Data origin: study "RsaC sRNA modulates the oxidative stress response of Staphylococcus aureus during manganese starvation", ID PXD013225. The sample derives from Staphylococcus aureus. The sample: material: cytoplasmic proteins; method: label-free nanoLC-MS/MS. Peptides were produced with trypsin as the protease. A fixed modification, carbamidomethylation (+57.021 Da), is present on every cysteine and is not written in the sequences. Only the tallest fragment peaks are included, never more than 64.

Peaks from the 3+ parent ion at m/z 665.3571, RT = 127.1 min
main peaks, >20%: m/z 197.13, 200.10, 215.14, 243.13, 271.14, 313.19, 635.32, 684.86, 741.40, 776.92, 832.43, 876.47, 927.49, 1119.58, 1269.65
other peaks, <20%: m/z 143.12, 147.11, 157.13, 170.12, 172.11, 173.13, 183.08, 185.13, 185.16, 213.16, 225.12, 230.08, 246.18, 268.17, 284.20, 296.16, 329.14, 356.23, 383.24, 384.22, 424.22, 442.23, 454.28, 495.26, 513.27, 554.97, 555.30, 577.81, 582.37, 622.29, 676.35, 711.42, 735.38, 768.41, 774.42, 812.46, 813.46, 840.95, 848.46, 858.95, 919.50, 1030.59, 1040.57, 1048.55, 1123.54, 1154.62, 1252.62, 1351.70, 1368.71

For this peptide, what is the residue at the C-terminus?
It is lysine (K).

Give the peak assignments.
- y1, 147.11
- y2, 246.18
- y3, 383.24
- y4, 454.28
- y5, 582.37
- y6, 711.42
- y7, 812.46
- y8, 927.49
- y9, 1040.57
- y10, 1154.62
- y10^2+, 577.81
- y11, 1269.65
- y11^2+, 635.32
- y12, 1368.71
- y12^2+, 684.86
- y13^2+, 741.40
- y14^2+, 776.92
- y15^2+, 840.95
- y16^2+, 876.47
- b2, 243.13
- b4, 442.23
- b5, 513.27
- y11-NH3, 1252.62
- y12-NH3, 1351.70
- y12-NH3^2+, 676.35
- y14-NH3^2+, 768.41
- y15-NH3^2+, 832.43
- b2-H2O, 225.12
- b3-H2O, 296.16
- b4-H2O, 424.22
- b5-H2O, 495.26
- a2, 215.14
- IA-CO internal, 157.13
- AQ-CO internal, 172.11
- IA internal, 185.13
- IV-CO internal, 185.16
- AQ internal, 200.10
- IV internal, 213.16
- DN internal, 230.08
- AQA internal, 271.14
- AIV internal, 284.20
- IAQ internal, 313.19
- VDN internal, 329.14
- IAQA internal, 384.22

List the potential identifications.
1) EIAQAIVDNLDTEKAHVK (99%)

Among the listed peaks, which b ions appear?
b2, b4 and b5.

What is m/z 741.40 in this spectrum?
The ion y13^2+ accounts for m/z 741.40: the last 13 residues (IVDNLDTEKAHVK), charge 2+.

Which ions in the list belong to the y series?
y1, y2, y3, y4, y5, y6, y7, y8, y9, y10, y11, y12, y13, y14, y15 and y16.

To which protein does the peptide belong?
Arginine--tRNA ligase (argS, Q932F6), residues 62 to 79.